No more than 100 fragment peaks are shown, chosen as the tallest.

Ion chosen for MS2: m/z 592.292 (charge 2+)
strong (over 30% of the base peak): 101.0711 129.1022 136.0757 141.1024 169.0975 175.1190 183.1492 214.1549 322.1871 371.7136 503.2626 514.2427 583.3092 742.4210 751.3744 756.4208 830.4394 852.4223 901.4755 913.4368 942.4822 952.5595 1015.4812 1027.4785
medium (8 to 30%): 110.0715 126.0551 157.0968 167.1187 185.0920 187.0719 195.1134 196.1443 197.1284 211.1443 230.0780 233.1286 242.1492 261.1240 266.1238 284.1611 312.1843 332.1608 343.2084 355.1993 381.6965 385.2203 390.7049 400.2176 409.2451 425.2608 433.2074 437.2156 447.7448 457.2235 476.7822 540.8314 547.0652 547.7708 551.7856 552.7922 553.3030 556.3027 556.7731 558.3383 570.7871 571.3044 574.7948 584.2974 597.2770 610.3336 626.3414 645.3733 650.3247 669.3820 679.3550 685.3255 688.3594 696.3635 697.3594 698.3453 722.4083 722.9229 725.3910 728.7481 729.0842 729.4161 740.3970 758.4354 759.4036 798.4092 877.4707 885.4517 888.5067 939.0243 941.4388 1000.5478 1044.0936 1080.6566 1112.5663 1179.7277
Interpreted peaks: 852.4223: y(7), 1015.4812: y(8), 322.1871: y(2), 751.3744: y(6), 175.1190: y(1), 141.1024: a(2), 169.0975: b(2), 136.0757: imm Y, 556.7731: y(9)++, 547.7708: y(9)-H2O++, 650.3247: y(5), 332.1608: b(3), 437.2156: y(3), 433.2074: b(4)
Rank 1: APYTTNVDFR
How sure: 99%
Monoisotopic mass: 1182.5669 Da | Share of listed intensity explained: 21% | Bond coverage: 8 of 9 | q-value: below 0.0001 | Taxon: Akkermansia muciniphila | Precursor neutral mass: 1182.569 Da | Residues the ladder does not order: N6-V7
Probably co-isolated: SPVAAAEDVVAR (2+), giving 185.0920: b(2), 284.1611: b(3), 355.1993: b(4), 688.3594: y(6), 759.4036: y(7), 830.4394: y(8), 901.4755: y(9), 1000.5478: y(10)

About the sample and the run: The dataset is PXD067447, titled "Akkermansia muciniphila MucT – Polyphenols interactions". Species of origin: Akkermansia muciniphila ATCC BAA-835. Recorded for this sample: strain: MucT (ATCC BAA-835); material: cells; medium: basal medium; treatment: vehicle control; time: 21 h. The proteins had been digested by trypsin. How were the spectra acquired? On Orbitrap Exploris 480, using HCD.